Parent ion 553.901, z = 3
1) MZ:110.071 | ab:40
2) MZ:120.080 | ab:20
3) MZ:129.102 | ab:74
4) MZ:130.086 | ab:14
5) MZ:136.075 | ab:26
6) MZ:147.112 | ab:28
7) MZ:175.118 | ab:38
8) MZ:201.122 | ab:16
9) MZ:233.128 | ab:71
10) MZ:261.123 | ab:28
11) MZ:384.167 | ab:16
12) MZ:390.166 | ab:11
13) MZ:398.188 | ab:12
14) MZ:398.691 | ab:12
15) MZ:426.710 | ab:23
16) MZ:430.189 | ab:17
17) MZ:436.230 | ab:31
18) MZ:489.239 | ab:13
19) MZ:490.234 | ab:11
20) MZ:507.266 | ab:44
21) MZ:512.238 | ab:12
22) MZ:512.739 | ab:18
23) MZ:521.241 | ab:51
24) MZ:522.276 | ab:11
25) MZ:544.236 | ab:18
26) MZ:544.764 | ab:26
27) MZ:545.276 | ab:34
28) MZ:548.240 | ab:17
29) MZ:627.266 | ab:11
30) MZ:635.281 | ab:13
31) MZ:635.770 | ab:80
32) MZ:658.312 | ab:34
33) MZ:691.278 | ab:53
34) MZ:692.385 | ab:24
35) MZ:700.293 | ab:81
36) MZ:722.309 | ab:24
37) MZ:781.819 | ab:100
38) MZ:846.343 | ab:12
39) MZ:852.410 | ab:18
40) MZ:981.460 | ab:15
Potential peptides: {"PYEC(+57.02)EEC(+57.02)GKAFNR": 0.99}
Elemental formula: C69H102N20O24S2
Calculated monoisotopic mass: 1658.6817 Da
Share of listed intensity explained: 56%
Cleavages seen: 9 of 12
Neutral mass: 1658.681 Da
Fragment assignments:
1) MZ:110.071 | ab:40 | id:?
2) MZ:120.080 | ab:20 | id:immonium F
3) MZ:129.102 | ab:74 | id:?
4) MZ:130.086 | ab:14 | id:?
5) MZ:136.075 | ab:26 | id:immonium Y
6) MZ:147.112 | ab:28 | id:?
7) MZ:175.118 | ab:38 | id:y1
8) MZ:201.122 | ab:16 | id:?
9) MZ:233.128 | ab:71 | id:a2
10) MZ:261.123 | ab:28 | id:b2
11) MZ:384.167 | ab:16 | id:?
12) MZ:390.166 | ab:11 | id:b3
13) MZ:398.188 | ab:12 | id:?
14) MZ:398.691 | ab:12 | id:?
15) MZ:426.710 | ab:23 | id:y7++
16) MZ:430.189 | ab:17 | id:?
17) MZ:436.230 | ab:31 | id:y3
18) MZ:489.239 | ab:13 | id:?
19) MZ:490.234 | ab:11 | id:y4-NH3
20) MZ:507.266 | ab:44 | id:y4
21) MZ:512.238 | ab:12 | id:?
22) MZ:512.739 | ab:18 | id:?
23) MZ:521.241 | ab:51 | id:?
24) MZ:522.276 | ab:11 | id:?
25) MZ:544.236 | ab:18 | id:?
26) MZ:544.764 | ab:26 | id:?
27) MZ:545.276 | ab:34 | id:?
28) MZ:548.240 | ab:17 | id:?
29) MZ:627.266 | ab:11 | id:?
30) MZ:635.281 | ab:13 | id:?
31) MZ:635.770 | ab:80 | id:y10++
32) MZ:658.312 | ab:34 | id:?
33) MZ:691.278 | ab:53 | id:y11-H2O++
34) MZ:692.385 | ab:24 | id:y6
35) MZ:700.293 | ab:81 | id:y11++
36) MZ:722.309 | ab:24 | id:?
37) MZ:781.819 | ab:100 | id:y12++
38) MZ:846.343 | ab:12 | id:?
39) MZ:852.410 | ab:18 | id:y7
40) MZ:981.460 | ab:15 | id:y8

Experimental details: The sample: run type: standard. Fragmentation: HCD. The sample consists of synthetic peptides.